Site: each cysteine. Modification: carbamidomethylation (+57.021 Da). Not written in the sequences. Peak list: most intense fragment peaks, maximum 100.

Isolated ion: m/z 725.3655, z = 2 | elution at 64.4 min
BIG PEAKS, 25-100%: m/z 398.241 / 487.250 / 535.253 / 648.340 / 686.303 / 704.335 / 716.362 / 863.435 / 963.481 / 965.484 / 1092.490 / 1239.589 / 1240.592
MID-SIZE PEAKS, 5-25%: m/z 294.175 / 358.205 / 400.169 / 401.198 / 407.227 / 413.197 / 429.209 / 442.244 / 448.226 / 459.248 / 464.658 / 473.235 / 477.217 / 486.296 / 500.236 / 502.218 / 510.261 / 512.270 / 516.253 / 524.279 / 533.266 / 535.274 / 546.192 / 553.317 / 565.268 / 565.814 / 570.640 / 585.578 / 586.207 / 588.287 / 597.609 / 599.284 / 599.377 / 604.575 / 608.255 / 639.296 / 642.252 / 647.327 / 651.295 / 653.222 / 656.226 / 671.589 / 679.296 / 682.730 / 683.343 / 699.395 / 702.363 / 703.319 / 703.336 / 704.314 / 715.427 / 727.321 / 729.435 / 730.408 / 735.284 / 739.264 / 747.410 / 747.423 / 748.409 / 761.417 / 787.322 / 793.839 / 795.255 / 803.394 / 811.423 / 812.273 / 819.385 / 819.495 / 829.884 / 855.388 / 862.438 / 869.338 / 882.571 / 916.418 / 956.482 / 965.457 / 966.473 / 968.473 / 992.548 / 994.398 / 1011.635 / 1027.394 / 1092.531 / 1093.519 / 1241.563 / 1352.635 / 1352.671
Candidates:
- PLFETDVLSSWR: very strong, 99%
Elemental formula: C67H100N16O20
Matched intensity: 22%
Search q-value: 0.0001
Residues whose order the peaks leave open: S10-R12
Interpreted peaks: 358.205 = b3, 448.226 = y3, 473.235 = y8-H2O 2+, 487.250 = b4, 535.253 = y4, 648.340 = y5, 703.319 = b6, 716.362 = prec-H2O 2+, 747.410 = y6, 862.438 = y7, 963.481 = y8, 1092.531 = y9, 1239.589 = y10, 1352.671 = y11

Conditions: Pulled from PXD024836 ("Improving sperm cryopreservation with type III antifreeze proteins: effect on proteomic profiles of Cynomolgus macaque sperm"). The protease used was trypsin. Note that the instrument was timsTOF Pro.